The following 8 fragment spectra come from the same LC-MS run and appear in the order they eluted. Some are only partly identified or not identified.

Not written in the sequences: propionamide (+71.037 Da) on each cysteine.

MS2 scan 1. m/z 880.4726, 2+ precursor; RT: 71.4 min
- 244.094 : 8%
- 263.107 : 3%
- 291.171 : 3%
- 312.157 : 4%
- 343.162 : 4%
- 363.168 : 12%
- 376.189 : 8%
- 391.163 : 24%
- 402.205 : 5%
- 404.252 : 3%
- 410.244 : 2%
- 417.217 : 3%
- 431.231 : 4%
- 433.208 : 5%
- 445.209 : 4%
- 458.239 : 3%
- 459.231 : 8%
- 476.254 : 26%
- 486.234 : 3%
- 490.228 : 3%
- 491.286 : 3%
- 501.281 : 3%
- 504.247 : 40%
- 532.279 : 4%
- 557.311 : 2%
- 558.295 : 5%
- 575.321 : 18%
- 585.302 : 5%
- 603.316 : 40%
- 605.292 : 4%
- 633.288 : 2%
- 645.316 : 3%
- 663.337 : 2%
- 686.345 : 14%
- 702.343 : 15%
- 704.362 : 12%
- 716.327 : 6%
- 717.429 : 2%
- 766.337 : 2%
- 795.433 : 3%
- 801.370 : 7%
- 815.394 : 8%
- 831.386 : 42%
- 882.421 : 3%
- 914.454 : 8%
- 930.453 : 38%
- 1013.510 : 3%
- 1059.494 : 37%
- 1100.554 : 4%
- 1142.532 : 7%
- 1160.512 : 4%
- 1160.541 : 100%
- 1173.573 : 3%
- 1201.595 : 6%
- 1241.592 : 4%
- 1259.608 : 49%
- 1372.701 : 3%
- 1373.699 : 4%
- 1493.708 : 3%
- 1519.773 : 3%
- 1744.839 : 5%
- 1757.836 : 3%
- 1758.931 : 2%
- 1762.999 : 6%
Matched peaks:
- y10-NH3++, 558.30
- b12-H2O+, 1241.59
- b12+, 1259.61
- b13+, 1372.70
- b13+ isotope, 1373.70
Potential peptides: {"QVAELSECIGSALIQK": "45%", "AAFRLFSHSVSRPER": "10%"}
Another sequence also explains some of the peaks.
Observed mass: 1758.931 Da

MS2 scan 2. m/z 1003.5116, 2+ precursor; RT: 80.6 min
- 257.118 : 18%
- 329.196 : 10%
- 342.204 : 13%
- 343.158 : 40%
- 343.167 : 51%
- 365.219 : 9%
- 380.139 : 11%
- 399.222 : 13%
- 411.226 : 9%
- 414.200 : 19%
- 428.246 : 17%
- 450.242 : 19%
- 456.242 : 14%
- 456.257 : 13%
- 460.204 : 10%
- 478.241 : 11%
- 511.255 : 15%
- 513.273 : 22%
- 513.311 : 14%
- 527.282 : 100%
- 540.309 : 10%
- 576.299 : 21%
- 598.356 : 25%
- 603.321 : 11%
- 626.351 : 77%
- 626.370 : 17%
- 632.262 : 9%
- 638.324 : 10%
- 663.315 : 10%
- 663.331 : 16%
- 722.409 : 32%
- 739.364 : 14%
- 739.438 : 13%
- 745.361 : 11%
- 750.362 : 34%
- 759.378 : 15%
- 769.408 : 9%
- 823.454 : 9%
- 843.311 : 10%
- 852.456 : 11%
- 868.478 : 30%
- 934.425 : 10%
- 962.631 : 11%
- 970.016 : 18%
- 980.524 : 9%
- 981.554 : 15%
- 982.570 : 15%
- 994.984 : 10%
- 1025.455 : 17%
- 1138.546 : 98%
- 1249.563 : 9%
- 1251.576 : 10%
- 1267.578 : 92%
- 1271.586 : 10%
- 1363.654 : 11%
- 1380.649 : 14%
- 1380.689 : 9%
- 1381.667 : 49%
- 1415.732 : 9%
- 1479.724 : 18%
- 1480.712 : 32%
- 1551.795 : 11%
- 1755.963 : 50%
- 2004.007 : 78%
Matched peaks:
- int(LDL), 342.20
- b3+, 343.16
- int(DLAV), 399.22
- b4+, 456.24
- y4-NH3+, 460.20
- b5+, 527.28
- y5+, 576.30
- a6+, 598.36
- b6+, 626.35
- y6+, 663.33
- b7-NH3+, 722.41
- b7+, 739.44
- y7+, 750.36
- b8+, 868.48
- b9+, 981.55
- p-NH3++, 994.98
- y9+, 1025.46
- y10+, 1138.55
- y11-H2O+, 1249.56
- y11+, 1267.58
- y12-NH3+, 1363.65
- y12+, 1380.65
- y13-CH4SO+, 1415.73
- y13+, 1479.72
Potential peptides: {"NLDLAVLELM(ox)QSSVDNTK": "99%"}
Modified residues: oxidation on M10; Precursor error: +2.4 ppm; Observed mass: 2005.009 Da

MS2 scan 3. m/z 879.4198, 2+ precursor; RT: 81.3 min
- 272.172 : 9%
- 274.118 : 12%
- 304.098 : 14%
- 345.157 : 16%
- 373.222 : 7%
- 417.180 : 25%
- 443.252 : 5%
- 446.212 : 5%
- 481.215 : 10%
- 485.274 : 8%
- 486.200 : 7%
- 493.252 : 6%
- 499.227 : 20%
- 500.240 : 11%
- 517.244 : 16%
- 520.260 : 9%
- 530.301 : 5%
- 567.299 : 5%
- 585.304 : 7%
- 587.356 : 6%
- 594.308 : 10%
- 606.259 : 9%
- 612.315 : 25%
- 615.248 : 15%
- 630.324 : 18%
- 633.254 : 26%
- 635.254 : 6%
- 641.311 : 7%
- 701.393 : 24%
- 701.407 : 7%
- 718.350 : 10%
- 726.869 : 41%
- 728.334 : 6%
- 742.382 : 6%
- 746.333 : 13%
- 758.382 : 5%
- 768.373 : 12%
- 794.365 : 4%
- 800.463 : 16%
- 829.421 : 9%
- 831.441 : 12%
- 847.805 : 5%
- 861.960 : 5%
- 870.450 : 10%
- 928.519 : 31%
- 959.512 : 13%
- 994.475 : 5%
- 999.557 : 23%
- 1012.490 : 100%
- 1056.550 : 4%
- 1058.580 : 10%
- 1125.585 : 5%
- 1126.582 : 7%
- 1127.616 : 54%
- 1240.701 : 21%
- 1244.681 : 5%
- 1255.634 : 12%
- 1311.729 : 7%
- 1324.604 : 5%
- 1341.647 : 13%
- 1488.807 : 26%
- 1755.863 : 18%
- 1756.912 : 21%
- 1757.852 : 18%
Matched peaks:
- b2+, 304.10
- b3+, 417.18
- int(LSEI), 443.25
- b4-H2O+, 486.20
- y4+, 493.25
- b5-H2O+, 615.25
- b5+, 633.25
- b6-H2O+, 728.33
- b6+, 746.33
- y7+, 768.37
- y9-H2O+, 994.48
- y9+, 1012.49
- y10+, 1125.59
- y12-NH3+, 1324.60
- y12+, 1341.65
Potential peptides: {"CELSEIPFGAFATCK": "90%"}
Modified residues: only the fixed ones; Precursor error: +4.9 ppm; Observed mass: 1756.825 Da

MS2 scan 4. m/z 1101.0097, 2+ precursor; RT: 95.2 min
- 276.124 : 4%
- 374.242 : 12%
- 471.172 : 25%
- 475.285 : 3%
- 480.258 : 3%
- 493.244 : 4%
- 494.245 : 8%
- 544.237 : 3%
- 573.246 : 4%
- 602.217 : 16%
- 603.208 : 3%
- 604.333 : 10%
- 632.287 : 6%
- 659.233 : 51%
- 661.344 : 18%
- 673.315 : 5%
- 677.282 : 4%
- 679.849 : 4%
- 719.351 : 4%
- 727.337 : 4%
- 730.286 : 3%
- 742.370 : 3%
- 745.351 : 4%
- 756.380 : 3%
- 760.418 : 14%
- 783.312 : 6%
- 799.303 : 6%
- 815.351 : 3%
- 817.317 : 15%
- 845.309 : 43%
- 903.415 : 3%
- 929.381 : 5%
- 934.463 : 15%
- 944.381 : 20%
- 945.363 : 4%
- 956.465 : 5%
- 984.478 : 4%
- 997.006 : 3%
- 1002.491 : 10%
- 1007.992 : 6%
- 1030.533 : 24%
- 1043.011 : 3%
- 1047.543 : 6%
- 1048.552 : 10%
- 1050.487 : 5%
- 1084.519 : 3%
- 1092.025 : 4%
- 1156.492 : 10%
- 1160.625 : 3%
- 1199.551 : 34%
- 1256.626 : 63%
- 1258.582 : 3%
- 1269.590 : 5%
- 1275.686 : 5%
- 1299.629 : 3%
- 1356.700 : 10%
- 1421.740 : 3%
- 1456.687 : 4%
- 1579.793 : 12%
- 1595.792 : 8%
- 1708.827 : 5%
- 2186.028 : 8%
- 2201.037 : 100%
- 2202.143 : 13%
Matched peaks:
- y3+, 480.26
- b7-H2O+, 727.34
- b7+, 745.35
- b9+, 903.42
- b10-H2O+, 984.48
- b10+, 1002.49
- y9+, 1199.55
- y12+, 1456.69
- p+, 2201.04
Potential peptides: {"GILSCEASAVPM(ox)AEFQWFK": "60%"}
Observed mass: 2200.005 Da
Further peaks fit a co-eluting peptide: SVSQGFCFNILCVGETGLGK (2+, m/z 1101.03): y5+ 475.29, y7+ 661.34, y8+ 760.42, y9+ 934.46, y10+ 1047.54, y11+ 1160.63, y13+ 1421.74, y14+ 1595.79

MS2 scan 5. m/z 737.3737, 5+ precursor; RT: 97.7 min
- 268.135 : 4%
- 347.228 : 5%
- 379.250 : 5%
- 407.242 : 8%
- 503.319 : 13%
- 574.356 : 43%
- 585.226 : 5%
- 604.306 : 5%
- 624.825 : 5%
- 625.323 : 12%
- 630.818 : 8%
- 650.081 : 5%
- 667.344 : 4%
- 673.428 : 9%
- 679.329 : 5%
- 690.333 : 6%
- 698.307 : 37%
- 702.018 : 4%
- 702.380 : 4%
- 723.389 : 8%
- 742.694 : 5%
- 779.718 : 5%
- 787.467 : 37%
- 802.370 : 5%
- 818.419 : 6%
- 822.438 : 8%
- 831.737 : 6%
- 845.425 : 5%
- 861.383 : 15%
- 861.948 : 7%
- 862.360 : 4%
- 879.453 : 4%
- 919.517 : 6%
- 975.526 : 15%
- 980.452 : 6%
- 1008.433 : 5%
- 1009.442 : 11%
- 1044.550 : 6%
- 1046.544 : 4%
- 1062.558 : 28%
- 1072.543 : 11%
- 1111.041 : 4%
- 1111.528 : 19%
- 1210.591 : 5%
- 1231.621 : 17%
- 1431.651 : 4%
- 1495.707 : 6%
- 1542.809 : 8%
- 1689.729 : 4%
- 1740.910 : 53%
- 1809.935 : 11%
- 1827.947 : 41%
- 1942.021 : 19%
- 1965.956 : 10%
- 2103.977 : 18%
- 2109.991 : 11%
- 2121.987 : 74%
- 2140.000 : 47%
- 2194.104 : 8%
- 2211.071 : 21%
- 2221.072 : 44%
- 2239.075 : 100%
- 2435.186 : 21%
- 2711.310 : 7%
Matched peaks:
- y3+, 347.23
- b4+, 407.24
- y5+, 503.32
- y6+, 574.36
- y12++, 624.83
- y7+, 673.43
- y8+, 787.47
- y10+, 975.53
- y11-H2O+, 1044.55
- y11+, 1062.56
- b10+, 1072.54
- b21-H2O++, 1111.04
- y12-NH3+, 1231.62
- b18+, 1965.96
- b20-H2O+, 2121.99
- b20+, 2140.00
- a21+, 2211.07
- b21-H2O+, 2221.07
- b21+, 2239.08
- b23+, 2435.19
Potential peptides: {"LGVHPLSCHGWVLGEHGDSSVPVWSGMNVAGVSLK": "90%"}
Modified residues: only the fixed ones; Precursor error: +3.7 ppm; Observed mass: 3681.832 Da
Further peaks fit a co-eluting peptide: VHCCLYFISPTGHSLRPLDLEFMK (4+, m/z 737.87): b4+ 585.23, y5+ 667.34, b5+ 698.31, y13+ 1542.81, y15+ 1740.91, y16+ 1827.95

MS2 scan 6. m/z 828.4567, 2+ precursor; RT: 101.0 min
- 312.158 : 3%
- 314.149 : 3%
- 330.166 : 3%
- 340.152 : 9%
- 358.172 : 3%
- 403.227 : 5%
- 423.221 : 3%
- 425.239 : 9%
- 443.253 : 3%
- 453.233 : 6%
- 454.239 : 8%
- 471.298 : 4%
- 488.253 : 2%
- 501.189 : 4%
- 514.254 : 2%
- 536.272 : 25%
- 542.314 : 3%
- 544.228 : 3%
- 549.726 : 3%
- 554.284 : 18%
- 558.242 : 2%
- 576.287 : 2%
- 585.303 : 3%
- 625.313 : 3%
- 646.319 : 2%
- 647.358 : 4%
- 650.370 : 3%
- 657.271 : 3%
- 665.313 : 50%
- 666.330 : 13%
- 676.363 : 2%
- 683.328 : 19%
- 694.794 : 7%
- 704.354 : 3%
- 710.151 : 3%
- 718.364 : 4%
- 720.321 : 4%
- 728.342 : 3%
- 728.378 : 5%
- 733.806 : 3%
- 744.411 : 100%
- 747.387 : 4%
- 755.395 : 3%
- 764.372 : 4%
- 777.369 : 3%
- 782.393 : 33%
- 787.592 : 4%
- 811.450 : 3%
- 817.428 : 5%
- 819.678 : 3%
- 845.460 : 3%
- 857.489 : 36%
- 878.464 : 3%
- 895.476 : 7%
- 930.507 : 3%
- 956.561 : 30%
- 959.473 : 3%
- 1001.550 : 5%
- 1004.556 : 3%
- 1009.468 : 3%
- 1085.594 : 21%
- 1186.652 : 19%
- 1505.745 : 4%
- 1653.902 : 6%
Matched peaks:
- int(TEV), 330.17
- b3-NH3+, 340.15
- y3+, 403.23
- int(EVIT), 443.25
- b4-NH3+, 453.23
- b5-NH3+, 554.28
- y5+, 647.36
- y11++, 650.37
- b6-NH3+, 683.33
- y6+, 744.41
- b7-NH3+, 782.39
- y7+, 857.49
- b8-NH3+, 895.48
- y8+, 956.56
- y9+, 1085.59
- y10+, 1186.65
Potential peptides: {"QEVITEVIPMLEVR": "99%"}
Modified residues: none; Precursor error: +1.5 ppm; Observed mass: 1654.899 Da

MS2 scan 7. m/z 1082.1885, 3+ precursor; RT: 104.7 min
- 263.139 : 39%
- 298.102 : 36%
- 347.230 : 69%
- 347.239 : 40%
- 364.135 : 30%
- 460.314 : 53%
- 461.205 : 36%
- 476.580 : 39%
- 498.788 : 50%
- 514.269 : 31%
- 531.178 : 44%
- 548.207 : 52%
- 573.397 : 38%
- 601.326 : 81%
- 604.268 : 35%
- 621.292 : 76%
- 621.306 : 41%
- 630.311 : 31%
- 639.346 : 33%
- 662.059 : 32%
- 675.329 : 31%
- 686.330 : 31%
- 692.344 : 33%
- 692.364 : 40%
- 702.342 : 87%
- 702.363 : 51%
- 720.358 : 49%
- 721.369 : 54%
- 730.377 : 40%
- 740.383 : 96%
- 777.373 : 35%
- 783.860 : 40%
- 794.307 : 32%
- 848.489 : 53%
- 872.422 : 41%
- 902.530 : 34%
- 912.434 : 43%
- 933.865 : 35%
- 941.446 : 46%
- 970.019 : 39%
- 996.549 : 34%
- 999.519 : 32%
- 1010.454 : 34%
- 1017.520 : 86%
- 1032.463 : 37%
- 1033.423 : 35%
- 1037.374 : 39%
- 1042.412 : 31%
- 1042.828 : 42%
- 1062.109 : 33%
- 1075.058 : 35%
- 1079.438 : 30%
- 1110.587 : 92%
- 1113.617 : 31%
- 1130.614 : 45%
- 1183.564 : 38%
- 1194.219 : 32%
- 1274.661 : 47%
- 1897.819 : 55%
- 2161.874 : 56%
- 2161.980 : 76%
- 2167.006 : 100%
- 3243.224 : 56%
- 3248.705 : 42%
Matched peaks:
- y3+, 347.23
- y4+, 460.31
- y5+, 573.40
- b5-NH3+, 604.27
- b5+, 621.29
- a6+, 692.36
- b6-H2O+, 702.34
- b6+, 720.36
- y7+, 848.49
- b9-H2O+, 999.52
- b9+, 1017.52
- y9+, 1110.59
- b10+, 1130.61
Potential peptides: {"QIDYTVPTVIAEEMSYMYDFCTLISIK": "90%"}
Modified residues: only the fixed ones; Precursor error: +0.2 ppm; Observed mass: 3243.544 Da

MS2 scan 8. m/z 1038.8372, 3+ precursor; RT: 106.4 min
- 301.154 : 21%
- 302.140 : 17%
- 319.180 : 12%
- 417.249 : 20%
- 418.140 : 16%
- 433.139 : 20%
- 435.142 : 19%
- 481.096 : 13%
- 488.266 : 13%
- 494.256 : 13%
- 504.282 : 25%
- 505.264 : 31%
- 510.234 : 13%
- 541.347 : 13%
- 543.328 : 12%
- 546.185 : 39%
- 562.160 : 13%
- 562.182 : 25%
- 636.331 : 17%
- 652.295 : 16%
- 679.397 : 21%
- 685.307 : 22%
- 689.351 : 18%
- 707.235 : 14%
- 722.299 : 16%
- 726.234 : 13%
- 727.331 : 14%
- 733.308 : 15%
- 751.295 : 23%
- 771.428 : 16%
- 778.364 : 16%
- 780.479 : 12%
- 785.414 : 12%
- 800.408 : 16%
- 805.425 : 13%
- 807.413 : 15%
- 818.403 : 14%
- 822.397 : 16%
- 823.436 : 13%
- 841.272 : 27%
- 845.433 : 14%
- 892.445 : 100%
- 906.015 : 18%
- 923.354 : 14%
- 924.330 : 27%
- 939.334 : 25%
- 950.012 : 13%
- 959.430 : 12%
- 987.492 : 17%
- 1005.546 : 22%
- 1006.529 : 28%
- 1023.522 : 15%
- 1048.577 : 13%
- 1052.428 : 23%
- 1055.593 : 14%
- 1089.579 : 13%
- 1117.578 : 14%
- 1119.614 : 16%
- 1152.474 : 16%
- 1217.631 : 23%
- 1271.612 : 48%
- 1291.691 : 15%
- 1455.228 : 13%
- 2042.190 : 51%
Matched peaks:
- y3-NH3+, 301.15
- y4+, 417.25
- b3+, 433.14
- y5+, 504.28
- b4+, 562.18
- b5-H2O+, 707.24
- y8+, 805.43
- y9+, 892.45
- b7+, 939.33
- y10+, 1005.55
- y20-NH3++, 1023.52
- b8+, 1052.43
Potential peptides: {"(ac)-M(ox)NEEYDVIVLGTGLTECILSGIMSVNGK": "90%"}
Modified residues: acetylation on the N-terminus and oxidation on M1; Precursor error: -2.3 ppm; Observed mass: 3113.490 Da

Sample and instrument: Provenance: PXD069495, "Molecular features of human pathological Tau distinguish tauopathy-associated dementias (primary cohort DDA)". Sampled organism(s): Homo sapiens. Experimental condition: material: cerebral cortex; clinical group: Alzheimer disease; extract: sarkosyl-insoluble fraction. The protease used was trypsin. What were the spectra measured on? timsTOF Pro.